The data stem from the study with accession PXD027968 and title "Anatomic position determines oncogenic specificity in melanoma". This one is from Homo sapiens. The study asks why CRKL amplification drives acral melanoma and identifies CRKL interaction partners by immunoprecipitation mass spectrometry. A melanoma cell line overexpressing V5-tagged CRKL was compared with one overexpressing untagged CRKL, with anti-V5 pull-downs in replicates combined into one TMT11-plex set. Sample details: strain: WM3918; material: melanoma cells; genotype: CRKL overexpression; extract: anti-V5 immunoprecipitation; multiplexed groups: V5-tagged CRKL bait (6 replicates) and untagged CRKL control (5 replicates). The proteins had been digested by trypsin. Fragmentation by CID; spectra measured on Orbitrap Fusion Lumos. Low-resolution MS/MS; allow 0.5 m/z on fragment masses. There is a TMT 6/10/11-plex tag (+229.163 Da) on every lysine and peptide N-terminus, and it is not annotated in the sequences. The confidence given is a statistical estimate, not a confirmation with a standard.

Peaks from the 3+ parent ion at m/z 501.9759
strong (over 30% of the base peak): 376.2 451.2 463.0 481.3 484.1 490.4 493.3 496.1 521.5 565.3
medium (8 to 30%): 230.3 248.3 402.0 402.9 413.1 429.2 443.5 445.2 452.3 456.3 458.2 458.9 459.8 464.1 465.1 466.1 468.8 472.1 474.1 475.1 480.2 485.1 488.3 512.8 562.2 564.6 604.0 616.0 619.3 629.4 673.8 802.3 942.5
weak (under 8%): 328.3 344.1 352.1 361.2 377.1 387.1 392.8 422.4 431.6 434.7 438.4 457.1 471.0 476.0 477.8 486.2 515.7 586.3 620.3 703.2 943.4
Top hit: VVLDQTGVSK, probability 0.99
PTMs: only the fixed ones; Calculated mass: 1502.9074 Da; Matched intensity: 37%; Backbone bonds with an ion: 5 of 9; From protein: tRNA selenocysteine 1-associated protein 1 (TRNAU1AP, Q9NX07); Neutral mass: 1502.906 Da; Residues whose order the peaks leave open: V1-Q5
Marked peaks: 376.2 (y1 +K), 562.2 (y3 +VS), 619.3 (y4 +G), 392.8 (b5 2+), 443.5 (b6 2+ +T), 942.5 (b7 +G), 472.1 (b7 2+), 521.5 (b8 2+ +V), 565.3 (b9 2+ +S), 463.0 (b7-H2O 2+ or y2), 496.1 (p-H2O 3+), 377.1 (y1 M+1), 943.4 (b7 M+1)